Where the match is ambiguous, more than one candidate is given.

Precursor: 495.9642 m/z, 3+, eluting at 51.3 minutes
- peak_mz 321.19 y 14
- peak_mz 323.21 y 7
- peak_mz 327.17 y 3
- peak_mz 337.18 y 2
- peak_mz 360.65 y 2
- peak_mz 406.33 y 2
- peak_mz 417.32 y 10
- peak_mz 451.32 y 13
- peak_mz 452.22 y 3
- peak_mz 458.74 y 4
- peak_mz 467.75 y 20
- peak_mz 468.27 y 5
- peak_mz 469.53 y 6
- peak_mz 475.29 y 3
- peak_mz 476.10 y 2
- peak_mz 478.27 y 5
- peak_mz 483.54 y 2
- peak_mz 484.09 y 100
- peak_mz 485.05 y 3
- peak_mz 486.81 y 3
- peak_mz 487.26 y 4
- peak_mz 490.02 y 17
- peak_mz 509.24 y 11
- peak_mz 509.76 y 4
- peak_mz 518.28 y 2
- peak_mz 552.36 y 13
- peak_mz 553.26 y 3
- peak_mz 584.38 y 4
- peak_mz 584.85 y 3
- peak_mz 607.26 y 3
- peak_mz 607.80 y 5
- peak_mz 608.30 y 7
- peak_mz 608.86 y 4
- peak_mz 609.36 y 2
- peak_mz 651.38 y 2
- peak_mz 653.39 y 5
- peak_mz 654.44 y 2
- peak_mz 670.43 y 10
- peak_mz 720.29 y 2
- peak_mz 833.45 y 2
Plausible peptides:
- [TMTpro]-ATQDLTTK[TMTpro]	good
Mods: a TMTpro tag on the N-terminus and a TMTpro tag on K8 | Chemical formula: C52[13C]14H114N12[15N]4O21 | Error: +0.8 ppm | Share of listed intensity explained: 33% | Bonds covered: 4 of 7 | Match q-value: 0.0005 | Protein match: Alkaline shock protein 23 (KY5_6522c, A0A291QIA6) | Species: Streptomyces formicae
Fragment assignments: 451.32: y1, 552.36: y2, 653.39: y3, 720.29: b4, 833.45: b5, 417.32: b5++, 467.75: b6++, 518.28: b7++, 509.24: b7-H2O++, 490.02: precursor-H2O+++, 452.22: y1 13C, 553.26: y2 13C, 654.44: y3 13C

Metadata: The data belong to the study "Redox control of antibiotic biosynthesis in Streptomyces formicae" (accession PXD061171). Sample from Streptomyces formicae. Conditions of this sample: material: whole-cell biomass; medium: SFM agar; time: 5 days growth. Proteolysis: trypsin. Run on Orbitrap Eclipse, fragmented with CID. Fragment m/z values are accurate only to about 0.5.